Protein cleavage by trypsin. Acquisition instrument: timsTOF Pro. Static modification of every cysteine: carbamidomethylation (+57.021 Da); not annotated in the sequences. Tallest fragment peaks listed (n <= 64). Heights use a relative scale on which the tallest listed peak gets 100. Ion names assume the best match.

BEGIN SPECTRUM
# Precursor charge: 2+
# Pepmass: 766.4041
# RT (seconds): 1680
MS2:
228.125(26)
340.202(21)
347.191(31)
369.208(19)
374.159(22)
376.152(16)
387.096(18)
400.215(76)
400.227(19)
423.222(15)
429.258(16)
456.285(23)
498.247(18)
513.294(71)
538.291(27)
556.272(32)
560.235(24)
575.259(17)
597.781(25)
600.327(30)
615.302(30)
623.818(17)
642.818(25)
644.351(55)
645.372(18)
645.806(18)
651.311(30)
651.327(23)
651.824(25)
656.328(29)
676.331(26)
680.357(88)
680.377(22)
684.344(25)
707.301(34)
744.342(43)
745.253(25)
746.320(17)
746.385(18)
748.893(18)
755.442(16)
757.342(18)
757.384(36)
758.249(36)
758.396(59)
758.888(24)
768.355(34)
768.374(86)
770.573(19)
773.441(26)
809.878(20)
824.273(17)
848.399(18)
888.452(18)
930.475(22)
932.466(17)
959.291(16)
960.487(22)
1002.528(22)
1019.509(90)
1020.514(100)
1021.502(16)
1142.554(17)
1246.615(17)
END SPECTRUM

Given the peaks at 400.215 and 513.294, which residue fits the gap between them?
Observed difference: 113.079. Matching residue: leucine or isoleucine (L/I). Residue mass: 113.084.

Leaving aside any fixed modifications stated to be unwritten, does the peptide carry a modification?
None to report.

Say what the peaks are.
347.191 (y3), 369.208 (int. PTVA), 400.215 (b4), 498.247 (int. PTVAE), 513.294 (b5), 600.327 (b6), 615.302 (y11-NH3 2+), 623.818 (y11 2+), 644.351 (y6), 680.357 (y12 2+), 684.344 (b13-H2O 2+), 888.452 (b8), 932.466 (y8), 1019.509 (y9), 1020.514 (y9 isotope)

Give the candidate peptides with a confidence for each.
TALNISCKPTVAEK - 99%

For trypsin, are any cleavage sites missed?
There are none.